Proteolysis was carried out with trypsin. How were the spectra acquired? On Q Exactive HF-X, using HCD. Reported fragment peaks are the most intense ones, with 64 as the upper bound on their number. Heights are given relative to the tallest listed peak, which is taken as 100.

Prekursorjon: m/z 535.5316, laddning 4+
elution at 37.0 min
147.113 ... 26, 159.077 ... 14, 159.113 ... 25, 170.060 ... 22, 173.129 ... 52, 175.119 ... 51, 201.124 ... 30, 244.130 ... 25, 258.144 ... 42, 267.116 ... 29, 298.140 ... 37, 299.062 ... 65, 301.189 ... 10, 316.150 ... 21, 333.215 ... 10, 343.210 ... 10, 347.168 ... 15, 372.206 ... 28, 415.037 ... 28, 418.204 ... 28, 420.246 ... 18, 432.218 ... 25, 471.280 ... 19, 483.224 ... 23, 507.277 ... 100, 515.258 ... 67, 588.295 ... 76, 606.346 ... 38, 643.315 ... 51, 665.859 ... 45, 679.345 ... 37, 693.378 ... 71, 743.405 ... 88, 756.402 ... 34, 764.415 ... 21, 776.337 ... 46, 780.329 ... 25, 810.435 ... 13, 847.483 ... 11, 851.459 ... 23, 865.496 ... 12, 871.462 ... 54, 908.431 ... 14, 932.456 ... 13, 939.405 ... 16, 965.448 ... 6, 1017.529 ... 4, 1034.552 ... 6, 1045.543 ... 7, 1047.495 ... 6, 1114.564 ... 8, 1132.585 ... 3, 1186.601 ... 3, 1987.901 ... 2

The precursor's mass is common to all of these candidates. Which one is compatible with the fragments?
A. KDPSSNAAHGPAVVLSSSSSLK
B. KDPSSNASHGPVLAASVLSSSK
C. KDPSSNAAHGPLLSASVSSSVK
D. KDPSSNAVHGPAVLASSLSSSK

C
Matched b and y ions by option: 5 for A, 2 for B, 12 for C and 2 for D.

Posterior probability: 99%
Fragment matches: y1 at 147.113 | b2 at 244.130 | internal ASV at 258.144 | y3 at 333.215 | y4 at 420.246 | b10^2 at 483.224 | y5 at 507.277 | b12^2 at 588.295 | y6 at 606.346 | b14-H2O^2 at 679.345 | y7 at 693.378 | y8 at 764.415 | b9 at 908.431 | b10 at 965.448